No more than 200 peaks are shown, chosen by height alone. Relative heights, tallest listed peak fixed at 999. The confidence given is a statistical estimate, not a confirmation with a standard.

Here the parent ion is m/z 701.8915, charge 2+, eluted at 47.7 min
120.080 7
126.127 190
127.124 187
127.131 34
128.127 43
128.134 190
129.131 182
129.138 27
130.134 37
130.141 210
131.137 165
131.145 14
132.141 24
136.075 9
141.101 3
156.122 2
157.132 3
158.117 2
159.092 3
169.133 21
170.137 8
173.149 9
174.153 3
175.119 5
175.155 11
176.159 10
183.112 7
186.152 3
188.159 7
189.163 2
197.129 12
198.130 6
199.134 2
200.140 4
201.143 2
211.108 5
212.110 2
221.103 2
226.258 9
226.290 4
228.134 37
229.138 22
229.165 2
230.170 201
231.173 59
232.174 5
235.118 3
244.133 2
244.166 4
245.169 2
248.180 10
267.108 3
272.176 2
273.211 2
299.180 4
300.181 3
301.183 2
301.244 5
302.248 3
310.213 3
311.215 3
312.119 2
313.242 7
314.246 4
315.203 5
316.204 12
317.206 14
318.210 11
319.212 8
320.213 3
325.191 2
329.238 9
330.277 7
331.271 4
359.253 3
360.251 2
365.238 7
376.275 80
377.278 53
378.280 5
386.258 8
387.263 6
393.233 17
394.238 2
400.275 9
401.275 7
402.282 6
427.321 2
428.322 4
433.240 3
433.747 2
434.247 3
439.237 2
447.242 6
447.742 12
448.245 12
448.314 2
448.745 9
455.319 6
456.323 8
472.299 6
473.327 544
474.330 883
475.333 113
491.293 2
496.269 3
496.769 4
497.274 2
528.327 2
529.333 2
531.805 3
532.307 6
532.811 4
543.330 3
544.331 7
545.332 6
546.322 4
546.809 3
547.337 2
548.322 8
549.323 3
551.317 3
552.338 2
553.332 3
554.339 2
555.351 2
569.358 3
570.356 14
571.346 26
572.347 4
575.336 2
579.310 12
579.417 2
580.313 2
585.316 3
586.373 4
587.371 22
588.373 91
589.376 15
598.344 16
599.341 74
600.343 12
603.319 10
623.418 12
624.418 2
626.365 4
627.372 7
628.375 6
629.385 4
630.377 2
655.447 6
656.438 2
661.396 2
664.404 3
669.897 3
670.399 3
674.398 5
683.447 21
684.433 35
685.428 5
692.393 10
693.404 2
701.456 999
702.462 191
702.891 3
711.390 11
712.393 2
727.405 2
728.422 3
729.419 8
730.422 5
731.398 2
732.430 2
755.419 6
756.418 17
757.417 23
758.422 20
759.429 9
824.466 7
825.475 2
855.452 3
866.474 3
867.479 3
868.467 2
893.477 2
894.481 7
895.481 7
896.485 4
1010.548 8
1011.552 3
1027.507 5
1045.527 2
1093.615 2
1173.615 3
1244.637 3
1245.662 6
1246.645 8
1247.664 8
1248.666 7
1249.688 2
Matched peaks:
126.127  tag reporter
127.124  tag reporter
127.131  tag reporter
128.127  tag reporter
128.134  tag reporter
129.131  tag reporter
129.138  tag reporter
130.134  tag reporter
130.141  tag reporter
131.137  tag reporter
131.145  tag reporter
132.141  tag reporter isotope
136.075  immonium Y
159.092  immonium W
230.170  tag ion
231.173  tag ion isotope
232.174  tag ion 2nd isotope
359.253  y1-NH3
365.238  a1
376.275  y1
393.233  b1
394.238  b1 isotope
491.293  y2
496.769  y6-H2O 2+
497.274  y6-H2O 2+ isotope
548.322  y3
549.323  y3 isotope
551.317  a2
579.310  b2
580.313  b2 isotope
664.404  a3
692.393  b3
711.390  y4
712.393  y4 isotope
824.466  y5
825.475  y5 isotope
855.452  b4
894.481  b5-H2O
895.481  b5-H2O isotope
896.485  b5-H2O 2nd isotope
1010.548  y6
1011.552  y6 isotope
1027.507  b6
Likeliest peptide: (tmt)-YWLYGDK(tmt) 90%
Mods: a TMT 6/10/11-plex tag on the N-terminus and a TMT 6/10/11-plex tag on K7; Chemical formula: C63[13C]8H101N11[15N]2O16; Mass error: -1.0 ppm; Share of listed intensity explained: 32%; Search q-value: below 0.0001; Protein's organism: Homo sapiens; Order not fixed by the main ion series: none

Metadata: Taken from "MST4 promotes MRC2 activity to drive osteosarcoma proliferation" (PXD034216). The sample material stems from Homo sapiens. Protein digestion was performed with trypsin. MS2 spectra: HCD, acquired on Orbitrap Fusion.